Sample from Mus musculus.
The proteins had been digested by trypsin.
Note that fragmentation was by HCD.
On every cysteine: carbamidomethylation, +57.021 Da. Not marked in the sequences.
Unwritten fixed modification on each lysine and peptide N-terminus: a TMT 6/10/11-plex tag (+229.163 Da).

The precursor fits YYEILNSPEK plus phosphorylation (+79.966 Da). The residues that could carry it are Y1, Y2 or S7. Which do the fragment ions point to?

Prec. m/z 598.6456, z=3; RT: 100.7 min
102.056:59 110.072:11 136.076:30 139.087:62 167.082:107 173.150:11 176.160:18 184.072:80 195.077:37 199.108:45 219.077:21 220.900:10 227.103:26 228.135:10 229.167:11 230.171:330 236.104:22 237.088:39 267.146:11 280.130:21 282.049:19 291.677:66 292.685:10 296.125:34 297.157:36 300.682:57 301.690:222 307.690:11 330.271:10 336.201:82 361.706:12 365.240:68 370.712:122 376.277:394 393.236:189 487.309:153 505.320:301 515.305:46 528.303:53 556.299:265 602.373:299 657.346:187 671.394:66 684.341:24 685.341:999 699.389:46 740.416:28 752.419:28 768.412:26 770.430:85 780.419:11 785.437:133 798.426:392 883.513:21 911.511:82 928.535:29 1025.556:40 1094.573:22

The peptide is YYEILNS(+79.97)PEK; the site is S7. Compatible with b2 at 556.299, b3 at 685.341 and b4 at 798.426: S7. Not compatible: Y2. Looking at b2 at 556.299, b3 at 685.341 and b4 at 798.426, the match is with S7, not with Y1.

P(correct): 0.99
Peaks accounted for:
ion	m/z
Imm-E	102.056
Imm-Y	136.076
PE-CO internal	199.108
PE internal	227.103
LN internal	228.135
whole tag	230.171
NS(+79.97) internal	282.049
y3-H2O++	292.685
y3++	301.690
y4-H3PO4++	336.201
a1	365.240
y1	376.277
b1	393.236
y2-H2O	487.309
y2	505.320
a2	528.303
b2	556.299
y3	602.373
a3	657.346
y4-H3PO4	671.394
b3	685.341
a4	770.430
b4-H2O	780.419
y5-H3PO4	785.437
b4	798.426
a5	883.513
b5	911.511
b6	1025.556
b7-H3PO4	1094.573